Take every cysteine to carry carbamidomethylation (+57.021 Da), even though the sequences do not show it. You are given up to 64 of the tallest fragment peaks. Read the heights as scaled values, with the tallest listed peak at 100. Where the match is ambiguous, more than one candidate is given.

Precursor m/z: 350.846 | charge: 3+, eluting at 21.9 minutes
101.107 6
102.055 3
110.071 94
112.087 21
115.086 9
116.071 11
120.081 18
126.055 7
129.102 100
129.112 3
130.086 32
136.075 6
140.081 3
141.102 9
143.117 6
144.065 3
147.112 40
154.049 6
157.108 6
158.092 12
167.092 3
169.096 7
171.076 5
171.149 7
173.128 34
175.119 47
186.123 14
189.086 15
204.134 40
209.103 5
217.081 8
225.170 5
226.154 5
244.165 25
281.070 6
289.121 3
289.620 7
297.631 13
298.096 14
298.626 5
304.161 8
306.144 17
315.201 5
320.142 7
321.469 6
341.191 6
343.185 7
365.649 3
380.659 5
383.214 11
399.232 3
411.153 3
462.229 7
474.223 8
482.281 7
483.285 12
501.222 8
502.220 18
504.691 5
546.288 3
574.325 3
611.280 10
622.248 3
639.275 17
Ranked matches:
  RACNHPAPK (secure, 99%)
Mods: only the fixed ones | Chemical formula: C43H71N17O12S | Theoretical neutral mass: 1049.5189 Da | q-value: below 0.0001 | Species: Homo sapiens
Peak annotations:
y1-H2O	129.102
imm H	110.071
y1	147.112
y1-NH3	130.086
y2	244.165
imm R-NH3	112.087
b4	502.220
b5	639.275
a5	611.280
a4	474.223
b5++	320.142
imm K	101.107
y3	315.201
y2-H2O	226.154
b5-NH3	622.248
a1	129.112

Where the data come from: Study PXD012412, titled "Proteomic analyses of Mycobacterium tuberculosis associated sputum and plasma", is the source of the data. The study's record names Mycobacterium tuberculosis and Homo sapiens. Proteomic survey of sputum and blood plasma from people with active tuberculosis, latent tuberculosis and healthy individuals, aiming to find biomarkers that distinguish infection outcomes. Sample details: extract: FASP tryptic digest. The digestion used trypsin. Instrument: Q Exactive (fragmentation by HCD).